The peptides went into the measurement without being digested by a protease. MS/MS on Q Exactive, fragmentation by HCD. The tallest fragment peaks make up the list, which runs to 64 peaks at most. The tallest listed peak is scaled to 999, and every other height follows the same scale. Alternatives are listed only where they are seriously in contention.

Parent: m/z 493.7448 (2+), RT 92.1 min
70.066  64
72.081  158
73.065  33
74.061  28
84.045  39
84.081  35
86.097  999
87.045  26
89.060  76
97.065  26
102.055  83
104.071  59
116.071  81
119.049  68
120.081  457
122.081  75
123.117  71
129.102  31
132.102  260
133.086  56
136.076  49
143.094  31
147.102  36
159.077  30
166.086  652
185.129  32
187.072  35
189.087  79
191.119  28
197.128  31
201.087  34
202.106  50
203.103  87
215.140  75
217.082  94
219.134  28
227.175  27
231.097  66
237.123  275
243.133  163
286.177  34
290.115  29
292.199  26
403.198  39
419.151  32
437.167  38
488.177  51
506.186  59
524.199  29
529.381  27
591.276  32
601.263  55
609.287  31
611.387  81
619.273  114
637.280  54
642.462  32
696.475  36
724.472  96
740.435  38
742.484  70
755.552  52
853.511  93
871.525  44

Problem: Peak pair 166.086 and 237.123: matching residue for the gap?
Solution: They sit 71.037 apart, and that matches alanine (A) (residue mass 71.037).

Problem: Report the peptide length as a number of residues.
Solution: It has 9 residues.

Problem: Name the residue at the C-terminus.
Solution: Residue: phenylalanine (F).

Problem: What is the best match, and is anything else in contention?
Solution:
#1 SEYGSIIAF, high, 99%

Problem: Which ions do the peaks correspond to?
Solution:
imm L/I	86.10
y1	166.09
imm F	120.08
y2	237.12
b6-H2O	619.27
b2	217.08
imm E	102.06
a2	189.09
b5-H2O	506.19
b6	637.28
imm Y	136.08
imm E-H2O	84.05
b4	437.17
internal IA	185.13
a6	609.29
b5	524.20
internal II	227.18